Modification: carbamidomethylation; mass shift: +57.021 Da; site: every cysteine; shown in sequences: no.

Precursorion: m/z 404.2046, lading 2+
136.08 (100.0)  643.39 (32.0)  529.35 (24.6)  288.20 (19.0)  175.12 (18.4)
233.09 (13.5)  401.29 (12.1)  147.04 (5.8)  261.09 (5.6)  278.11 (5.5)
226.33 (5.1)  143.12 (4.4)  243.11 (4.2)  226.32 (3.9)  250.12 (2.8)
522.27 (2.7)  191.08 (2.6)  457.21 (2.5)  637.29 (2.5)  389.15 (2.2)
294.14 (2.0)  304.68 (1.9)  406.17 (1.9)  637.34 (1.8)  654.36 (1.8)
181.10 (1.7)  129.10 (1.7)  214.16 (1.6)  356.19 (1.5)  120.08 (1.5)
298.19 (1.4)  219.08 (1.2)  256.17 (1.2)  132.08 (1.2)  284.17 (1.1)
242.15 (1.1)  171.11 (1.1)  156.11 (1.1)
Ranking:
  LGDM(+15.99)SLR [95%]
Modifications: oxidation on M4 | Formula: C32H58N10O12S | Precursor error: -1.2 ppm | Explained intensity: 16% | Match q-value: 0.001 | Measured neutral mass: 806.395 Da
Assigned peaks: 288.20 y2, 175.12 y1, 143.12 a2, 522.27 y4, 637.29 y5, 171.11 b2

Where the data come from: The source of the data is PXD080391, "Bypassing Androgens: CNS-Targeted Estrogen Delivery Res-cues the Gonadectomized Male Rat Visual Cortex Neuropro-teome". The biological source of the sample is Rattus norvegicus. Conditions of this sample: strain: Brown Norway; material: visual cortex; treatment: orchiectomy. Proteolysis: trypsin. Note that the instrument was Orbitrap Exploris 480.